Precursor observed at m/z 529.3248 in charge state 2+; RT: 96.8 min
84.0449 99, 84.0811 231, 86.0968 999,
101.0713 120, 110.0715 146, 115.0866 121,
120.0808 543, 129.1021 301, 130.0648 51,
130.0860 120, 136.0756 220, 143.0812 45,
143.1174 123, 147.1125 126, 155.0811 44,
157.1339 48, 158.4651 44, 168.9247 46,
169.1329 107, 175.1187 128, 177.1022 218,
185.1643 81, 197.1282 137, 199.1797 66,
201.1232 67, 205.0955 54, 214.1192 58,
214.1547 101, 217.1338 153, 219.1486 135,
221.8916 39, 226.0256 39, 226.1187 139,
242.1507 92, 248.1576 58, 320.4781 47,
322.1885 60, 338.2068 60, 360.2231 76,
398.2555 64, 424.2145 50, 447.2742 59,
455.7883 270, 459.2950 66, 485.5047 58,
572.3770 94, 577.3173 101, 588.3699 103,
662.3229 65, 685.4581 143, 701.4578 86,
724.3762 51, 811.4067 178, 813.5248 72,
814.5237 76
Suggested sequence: FPQLLVNVK (confidence 99%)
Elemental formula: C51H84N12O12
Cleavages seen: 7 of 8
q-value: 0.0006
From protein: Phosphoglucosamine mutase (glmM, A0ABN3ZIP0)
Location: 369-377
Precursor neutral mass: 1056.635 Da
Stretches of unproven order: N7-V8
Fragment matches:
imm Q-NH3 84.0449
imm K-NH3 84.0811
imm L/I 86.0968
imm Q 101.0713
imm F 120.0808
y(1)-H2O 129.1021
y(1)-NH3 130.0860
y(1) 147.1125
a(2) 217.1338
y(3) 360.2231
y(8)-NH3^2 447.2742
y(8)^2 455.7883
y(4) 459.2950
y(5) 572.3770
y(6) 685.4581
y(7) 813.5248

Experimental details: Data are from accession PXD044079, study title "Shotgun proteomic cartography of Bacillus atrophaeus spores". The analysed material came from Bacillus atrophaeus ATCC 9372. Sample details: strain: ATCC 9372; material: spores; extract: SDS-PAGE single band, trypsin digest. Protease: trypsin. Instrument for these spectra: Q Exactive HF.